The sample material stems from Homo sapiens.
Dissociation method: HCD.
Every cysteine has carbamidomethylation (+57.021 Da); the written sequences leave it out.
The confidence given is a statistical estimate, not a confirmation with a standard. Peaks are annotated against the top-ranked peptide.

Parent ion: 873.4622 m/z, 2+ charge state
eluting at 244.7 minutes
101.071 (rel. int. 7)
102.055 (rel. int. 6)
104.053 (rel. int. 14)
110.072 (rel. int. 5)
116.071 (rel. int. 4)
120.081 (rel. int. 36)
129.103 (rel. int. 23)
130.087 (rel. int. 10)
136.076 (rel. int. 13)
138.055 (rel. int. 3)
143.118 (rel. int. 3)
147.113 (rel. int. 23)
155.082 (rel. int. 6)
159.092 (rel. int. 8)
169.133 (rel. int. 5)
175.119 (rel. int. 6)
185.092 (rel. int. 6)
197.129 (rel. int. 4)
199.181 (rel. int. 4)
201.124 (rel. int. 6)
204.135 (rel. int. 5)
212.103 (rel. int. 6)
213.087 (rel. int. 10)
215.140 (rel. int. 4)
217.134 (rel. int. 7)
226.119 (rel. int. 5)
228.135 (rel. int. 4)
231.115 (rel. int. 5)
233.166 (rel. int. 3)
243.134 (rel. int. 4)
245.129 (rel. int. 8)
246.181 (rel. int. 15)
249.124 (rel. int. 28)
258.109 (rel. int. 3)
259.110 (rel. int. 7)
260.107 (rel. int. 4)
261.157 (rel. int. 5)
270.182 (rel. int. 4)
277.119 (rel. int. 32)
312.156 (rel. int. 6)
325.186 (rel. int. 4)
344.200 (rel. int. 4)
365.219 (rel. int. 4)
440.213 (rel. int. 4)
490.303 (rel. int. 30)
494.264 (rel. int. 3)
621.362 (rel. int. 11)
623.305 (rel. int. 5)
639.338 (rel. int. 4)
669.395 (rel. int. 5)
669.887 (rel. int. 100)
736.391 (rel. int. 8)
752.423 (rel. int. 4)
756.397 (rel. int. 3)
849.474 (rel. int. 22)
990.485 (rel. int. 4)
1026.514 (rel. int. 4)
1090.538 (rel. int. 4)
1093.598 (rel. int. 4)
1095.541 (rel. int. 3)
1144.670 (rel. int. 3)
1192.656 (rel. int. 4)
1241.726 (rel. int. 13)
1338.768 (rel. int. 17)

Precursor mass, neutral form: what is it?
1744.910 Da, from (m/z − 1.00728) × 2.

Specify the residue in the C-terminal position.
It is lysine (K).

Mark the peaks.
mz,ion
147.113,y(1)
246.181,y(2)
490.303,y(4)
1144.670,y(10)
1241.726,y(11)
621.362,y(11)++
1338.768,y(12)
669.887,y(12)++
277.119,b(2)
129.103,y(1)-H2O
130.087,y(1)-NH3
259.110,b(2)-H2O
102.055,a(1)
249.124,a(2)
155.082,internal-PG
215.140,internal-LQ[Deamidated]-CO
217.134,internal-PF-CO
243.134,internal-LQ[Deamidated]
245.129,internal-PF
344.200,internal-PFV
365.219,internal-PPGL
494.264,internal-PPGLQ[Deamidated]
623.305,internal-PPGLQ[Deamidated]E
639.338,internal-PGLQ[Deamidated]EL
104.053,immonium M
120.081,immonium F

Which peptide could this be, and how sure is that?
EFMPPGLQ[Deamidated]ELIPFVK 0.99